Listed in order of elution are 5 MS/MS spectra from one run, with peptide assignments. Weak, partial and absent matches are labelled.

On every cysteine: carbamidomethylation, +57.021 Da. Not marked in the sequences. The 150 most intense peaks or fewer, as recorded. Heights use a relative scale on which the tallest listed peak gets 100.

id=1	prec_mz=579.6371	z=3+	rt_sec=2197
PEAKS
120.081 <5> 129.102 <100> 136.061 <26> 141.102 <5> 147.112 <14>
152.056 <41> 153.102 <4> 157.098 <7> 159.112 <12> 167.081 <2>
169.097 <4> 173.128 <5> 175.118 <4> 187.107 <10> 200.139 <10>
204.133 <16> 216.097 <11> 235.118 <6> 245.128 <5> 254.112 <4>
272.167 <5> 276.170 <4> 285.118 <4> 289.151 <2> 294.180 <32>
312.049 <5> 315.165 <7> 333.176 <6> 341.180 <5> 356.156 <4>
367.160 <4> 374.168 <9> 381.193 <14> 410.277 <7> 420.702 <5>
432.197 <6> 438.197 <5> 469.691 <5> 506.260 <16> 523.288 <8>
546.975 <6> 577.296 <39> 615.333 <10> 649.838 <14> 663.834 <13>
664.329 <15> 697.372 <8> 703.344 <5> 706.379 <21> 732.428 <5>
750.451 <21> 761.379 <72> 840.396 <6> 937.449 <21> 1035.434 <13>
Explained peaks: 147.112: y1, 204.133: y2, 333.176: y3, 577.296: y5, 289.151: y5²⁺, 664.329: y6, 761.379: y7, 381.193: y7²⁺, 615.333: y12²⁺, 129.102: y1-H2O, 187.107: y2-NH3, 315.165: y3-H2O, 649.838: y13-H3PO4²⁺, 706.379: y14-H3PO4²⁺, 410.277: b4-H3PO4, 750.451: b8-H3PO4, 546.975: p-H3PO4³⁺, 341.180: internal PTAA, 356.156: internal PFE-H2O, 374.168: internal PFE, 120.081: F immonium
ID: KVLS(+79.97)PTAAKPSPFEGK - 0.98
PTMs: phosphorylation on S4
Calculated mass: 1735.8910 Da
Precursor mass error: -0.9 ppm
Precursor neutral mass: 1735.889 Da

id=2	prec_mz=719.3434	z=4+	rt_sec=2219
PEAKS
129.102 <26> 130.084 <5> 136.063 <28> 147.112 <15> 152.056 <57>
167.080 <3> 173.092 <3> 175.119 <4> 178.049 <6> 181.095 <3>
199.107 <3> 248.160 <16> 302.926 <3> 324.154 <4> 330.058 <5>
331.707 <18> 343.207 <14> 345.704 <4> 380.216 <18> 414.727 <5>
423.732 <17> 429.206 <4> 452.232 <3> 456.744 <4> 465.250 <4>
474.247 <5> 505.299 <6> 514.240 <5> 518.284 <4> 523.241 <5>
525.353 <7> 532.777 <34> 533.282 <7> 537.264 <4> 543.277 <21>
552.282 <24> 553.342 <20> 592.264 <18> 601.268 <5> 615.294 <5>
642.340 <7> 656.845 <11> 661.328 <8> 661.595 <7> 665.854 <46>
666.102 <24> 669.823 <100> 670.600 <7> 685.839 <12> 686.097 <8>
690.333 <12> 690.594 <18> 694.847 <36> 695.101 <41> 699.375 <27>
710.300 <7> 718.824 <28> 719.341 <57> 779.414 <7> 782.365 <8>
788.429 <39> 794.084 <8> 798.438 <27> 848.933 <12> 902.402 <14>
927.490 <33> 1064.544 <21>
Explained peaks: 147.112: y1, 248.160: y2, 505.299: y5, 699.375: y7, 798.438: y8, 927.490: y9, 1064.544: y10, 532.777: y10²⁺, 788.429: y15²⁺, 343.207: b3, 553.342: b5, 345.704: b6²⁺, 429.206: b7²⁺, 523.241: b9²⁺, 129.102: y1-H2O, 130.084: y1-NH3, 779.414: y15-H2O²⁺, 380.216: b7-H3PO4²⁺, 423.732: b8-H3PO4²⁺, 474.247: b9-H3PO4²⁺, 514.240: b9-H2O²⁺, 601.268: b11-H3PO4²⁺, 694.847: p-H3PO4⁴⁺, 719.341: p⁴⁺, 533.282: y10²⁺ 13C, 695.101: p-H3PO4⁴⁺ 13C
ID: SVRPIHS(+79.97)STSS(+79.97)PTISIHEVGHTGVTK - 0.65; or SVRPIHS(+79.97)STS(+79.97)SPTISIHEVGHTGVTK - 0.15; or SVRPIHSS(+79.97)TSS(+79.97)PTISIHEVGHTGVTK - 0.10; or SVRPIHS(+79.97)ST(+79.97)SSPTISIHEVGHTGVTK - 0.05
Same sequence; the site is what is uncertain.
Precursor neutral mass: 2873.344 Da

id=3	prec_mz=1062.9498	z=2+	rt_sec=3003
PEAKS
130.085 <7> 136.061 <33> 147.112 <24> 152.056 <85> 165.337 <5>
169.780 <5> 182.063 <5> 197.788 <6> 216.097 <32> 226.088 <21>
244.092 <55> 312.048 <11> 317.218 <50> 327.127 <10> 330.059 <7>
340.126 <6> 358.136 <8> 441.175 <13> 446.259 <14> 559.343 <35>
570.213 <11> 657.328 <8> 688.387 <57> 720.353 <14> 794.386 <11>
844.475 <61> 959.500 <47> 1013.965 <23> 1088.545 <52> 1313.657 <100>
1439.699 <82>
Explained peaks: 147.112: y1, 317.218: y3, 446.259: y4, 559.343: y5, 688.387: y6, 844.475: y8, 959.500: y9, 1088.545: y10, 1313.657: y12, 657.328: y12²⁺, 244.092: b2, 358.136: b3, 130.085: y1-NH3, 1439.699: y14-H3PO4, 720.353: y14-H3PO4²⁺, 340.126: b3-H2O, 441.175: b4-H2O, 570.213: b5-H2O, 216.097: a2, 1013.965: p-H3PO4²⁺
ID: NENTEGS(+79.97)PQEDGVELEGLK - 0.99
PTMs: phosphorylation on S7
Calculated mass: 2123.8896 Da
Precursor mass error: -2.1 ppm
Precursor neutral mass: 2123.885 Da

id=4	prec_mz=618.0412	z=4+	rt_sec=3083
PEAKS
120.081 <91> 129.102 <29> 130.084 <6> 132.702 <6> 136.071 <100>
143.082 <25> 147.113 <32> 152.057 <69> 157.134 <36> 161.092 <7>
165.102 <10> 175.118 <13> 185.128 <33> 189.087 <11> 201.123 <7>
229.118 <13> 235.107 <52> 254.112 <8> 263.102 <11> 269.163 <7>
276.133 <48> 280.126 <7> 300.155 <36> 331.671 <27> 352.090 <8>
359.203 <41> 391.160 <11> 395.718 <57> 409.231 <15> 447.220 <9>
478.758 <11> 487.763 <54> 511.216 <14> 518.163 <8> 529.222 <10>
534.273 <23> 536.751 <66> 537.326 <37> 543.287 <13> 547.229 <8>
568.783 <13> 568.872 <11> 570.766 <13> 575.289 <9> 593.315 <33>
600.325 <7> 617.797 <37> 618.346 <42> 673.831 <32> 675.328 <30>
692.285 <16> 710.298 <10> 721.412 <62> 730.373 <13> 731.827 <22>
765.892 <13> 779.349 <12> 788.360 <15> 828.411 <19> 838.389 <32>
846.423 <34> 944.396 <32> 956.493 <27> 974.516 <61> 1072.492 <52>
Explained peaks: no ion series assigned
ID: not identified
Precursor neutral mass: 2468.136 Da

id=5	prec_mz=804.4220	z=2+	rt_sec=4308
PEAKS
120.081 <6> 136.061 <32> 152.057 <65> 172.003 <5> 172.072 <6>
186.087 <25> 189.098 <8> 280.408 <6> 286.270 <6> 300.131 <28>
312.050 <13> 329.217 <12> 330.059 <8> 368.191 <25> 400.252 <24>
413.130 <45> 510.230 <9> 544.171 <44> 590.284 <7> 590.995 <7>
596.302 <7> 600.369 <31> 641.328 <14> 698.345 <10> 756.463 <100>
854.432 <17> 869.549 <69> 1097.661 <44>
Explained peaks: 698.345: y6, 854.432: y8, 172.072: b3, 300.131: b4, 641.328: b7, 329.217: y3-H3PO4, 400.252: y4-H3PO4, 600.369: y6-H3PO4, 756.463: y8-H3PO4, 869.549: y9-H3PO4, 1097.661: y11-H3PO4, 510.230: b6-H2O, 186.087: internal GQ
ID: GGGQLDLLGVSLAS(+79.97)LK - 0.95
PTMs: phosphorylation on S14
Calculated mass: 1606.8331 Da
Precursor mass error: -2.3 ppm
Precursor neutral mass: 1606.829 Da

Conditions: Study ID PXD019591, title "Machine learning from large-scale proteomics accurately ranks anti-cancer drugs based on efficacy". Source species: Homo sapiens. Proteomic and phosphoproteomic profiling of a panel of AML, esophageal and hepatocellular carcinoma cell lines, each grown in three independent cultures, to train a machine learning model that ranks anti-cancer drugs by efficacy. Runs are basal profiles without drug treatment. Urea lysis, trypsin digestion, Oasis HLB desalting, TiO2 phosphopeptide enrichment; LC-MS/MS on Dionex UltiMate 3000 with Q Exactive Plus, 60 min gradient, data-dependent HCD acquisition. Sample conditions: material: cancer cell line. Protease: trypsin. The peptides were measured on Q Exactive Plus.